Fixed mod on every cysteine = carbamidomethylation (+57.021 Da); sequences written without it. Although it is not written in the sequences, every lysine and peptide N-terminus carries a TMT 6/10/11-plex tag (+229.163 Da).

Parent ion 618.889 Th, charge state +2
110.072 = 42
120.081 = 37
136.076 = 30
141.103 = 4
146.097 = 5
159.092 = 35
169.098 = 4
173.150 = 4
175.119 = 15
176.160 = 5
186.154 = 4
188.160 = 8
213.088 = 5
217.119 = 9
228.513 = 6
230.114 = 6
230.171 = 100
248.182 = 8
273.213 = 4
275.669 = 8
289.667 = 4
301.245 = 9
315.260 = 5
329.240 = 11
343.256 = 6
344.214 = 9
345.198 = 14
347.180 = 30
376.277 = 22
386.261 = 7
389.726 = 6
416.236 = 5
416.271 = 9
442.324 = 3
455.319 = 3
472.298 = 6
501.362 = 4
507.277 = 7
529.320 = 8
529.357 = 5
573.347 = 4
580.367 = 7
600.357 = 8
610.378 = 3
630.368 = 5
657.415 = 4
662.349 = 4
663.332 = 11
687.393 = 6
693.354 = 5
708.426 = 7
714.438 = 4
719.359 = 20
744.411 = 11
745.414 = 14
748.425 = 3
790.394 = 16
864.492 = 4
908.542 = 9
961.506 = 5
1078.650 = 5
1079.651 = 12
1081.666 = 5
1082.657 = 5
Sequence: VSIQGFK, probability 70%
Labelled peaks: y1 376.277, y3 580.367, y4 708.426, y6 908.542, b1 329.240, b2 416.271, b3 529.357, b4 657.415, b5 714.438, a1 301.245, a3 501.362, precursor-NH3^2 610.378, imm(F) 120.081, tag ion 230.171

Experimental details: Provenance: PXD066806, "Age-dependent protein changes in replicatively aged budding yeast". Species of origin: Saccharomyces cerevisiae. Conditions of this sample: strain: BY4743 (diploid); material: isolated nuclei. Proteins were proteolysed with trypsin. The mass spectrometer was Q Exactive.